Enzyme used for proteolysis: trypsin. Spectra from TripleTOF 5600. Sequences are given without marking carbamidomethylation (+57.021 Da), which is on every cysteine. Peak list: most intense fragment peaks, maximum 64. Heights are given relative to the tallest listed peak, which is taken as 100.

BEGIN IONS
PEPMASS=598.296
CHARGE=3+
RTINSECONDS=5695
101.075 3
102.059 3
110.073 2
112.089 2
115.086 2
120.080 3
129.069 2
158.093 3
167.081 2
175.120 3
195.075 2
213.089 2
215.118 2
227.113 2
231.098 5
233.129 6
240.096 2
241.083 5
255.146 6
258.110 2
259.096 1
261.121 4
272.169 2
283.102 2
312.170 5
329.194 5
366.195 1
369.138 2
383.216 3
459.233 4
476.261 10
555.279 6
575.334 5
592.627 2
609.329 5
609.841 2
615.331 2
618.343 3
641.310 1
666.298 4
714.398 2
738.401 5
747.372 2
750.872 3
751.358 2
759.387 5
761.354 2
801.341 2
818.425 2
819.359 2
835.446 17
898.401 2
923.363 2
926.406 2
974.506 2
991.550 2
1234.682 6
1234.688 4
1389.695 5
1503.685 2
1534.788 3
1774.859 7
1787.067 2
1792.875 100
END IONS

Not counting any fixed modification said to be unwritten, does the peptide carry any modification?
Modifications to report: none.

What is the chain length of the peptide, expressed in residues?
15 residues long.

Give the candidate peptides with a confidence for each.
EEQGDSRRPYVFGPR - 0.99

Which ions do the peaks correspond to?
* 112.089 = immonium R-NH3
* 120.080 = immonium F
* 158.093 = y1-NH3
* 175.120 = y1
* 231.098 = a2
* 241.083 = b2-H2O
* 255.146 = y2-NH3
* 259.096 = b2
* 272.169 = y2
* 312.170 = y3-NH3
* 329.194 = y3
* 369.138 = b3-H2O
* 459.233 = y4-NH3
* 476.261 = y4
* 555.279 = y14 3+
* 575.334 = y5
* 592.627 = p-NH3 3+
* 609.329 = y10-NH3 2+
* 738.401 = y6
* 759.387 = y13-NH3 2+
* 761.354 = b13 2+
* 818.425 = y7-NH3
* 835.446 = y7
* 974.506 = y8-NH3
* 991.550 = y8
* 1234.682 = y10
* 1389.695 = y12-NH3
* 1503.685 = b13-H2O
* 1534.788 = y13
* 1792.875 = p